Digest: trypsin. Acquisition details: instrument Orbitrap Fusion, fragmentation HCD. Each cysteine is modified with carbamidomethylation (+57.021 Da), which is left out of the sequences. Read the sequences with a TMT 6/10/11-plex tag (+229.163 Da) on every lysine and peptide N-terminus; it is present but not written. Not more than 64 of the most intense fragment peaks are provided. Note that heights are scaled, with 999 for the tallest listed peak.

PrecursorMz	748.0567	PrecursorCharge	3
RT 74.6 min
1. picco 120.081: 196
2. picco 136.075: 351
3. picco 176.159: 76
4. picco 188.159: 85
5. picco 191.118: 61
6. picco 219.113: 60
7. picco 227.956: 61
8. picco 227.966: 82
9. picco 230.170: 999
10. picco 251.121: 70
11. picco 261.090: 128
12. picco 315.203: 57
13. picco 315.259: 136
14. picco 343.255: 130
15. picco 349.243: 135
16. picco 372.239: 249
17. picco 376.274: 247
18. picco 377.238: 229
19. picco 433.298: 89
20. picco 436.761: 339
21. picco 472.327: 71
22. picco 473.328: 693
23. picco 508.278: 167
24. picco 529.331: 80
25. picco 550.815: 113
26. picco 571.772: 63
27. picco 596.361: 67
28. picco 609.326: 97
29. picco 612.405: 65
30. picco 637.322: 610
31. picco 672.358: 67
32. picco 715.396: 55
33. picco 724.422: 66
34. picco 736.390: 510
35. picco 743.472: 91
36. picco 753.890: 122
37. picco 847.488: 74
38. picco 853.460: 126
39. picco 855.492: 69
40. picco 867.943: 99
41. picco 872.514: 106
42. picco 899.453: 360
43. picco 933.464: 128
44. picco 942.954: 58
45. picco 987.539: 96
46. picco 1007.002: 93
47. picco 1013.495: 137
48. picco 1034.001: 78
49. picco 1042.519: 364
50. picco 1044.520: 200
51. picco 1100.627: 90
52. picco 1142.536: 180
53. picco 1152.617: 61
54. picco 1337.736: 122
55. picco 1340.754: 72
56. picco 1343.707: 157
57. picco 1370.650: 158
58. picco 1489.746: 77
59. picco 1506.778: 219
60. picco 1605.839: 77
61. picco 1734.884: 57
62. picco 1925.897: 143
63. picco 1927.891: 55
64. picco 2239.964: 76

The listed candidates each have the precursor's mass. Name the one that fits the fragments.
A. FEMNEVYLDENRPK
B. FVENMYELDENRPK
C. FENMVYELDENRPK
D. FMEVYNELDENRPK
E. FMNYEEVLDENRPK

(D)

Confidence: firm
What each peak is:
230.17  cleaved tag
473.33  y2
637.32  b3
736.39  b4
899.45  b5
136.08  immonium Y
436.76  y5^2
372.24  y4^2
376.27  y1
377.24  b1
1506.78  y10
120.08  immonium F
1142.54  b7
508.28  b2
1370.65  b9
1343.71  y9
1013.50  b6
349.24  a1
933.46  y13^2
261.09  internal ME
753.89  y10^2
550.82  y7^2
872.51  y5
867.94  y12^2
609.33  a3
987.54  y6
743.47  y4
1100.63  y7
1489.75  y10-NH3
1605.84  y11
855.49  y5-NH3
672.36  y9^2
612.41  y3-NH3
1734.88  y12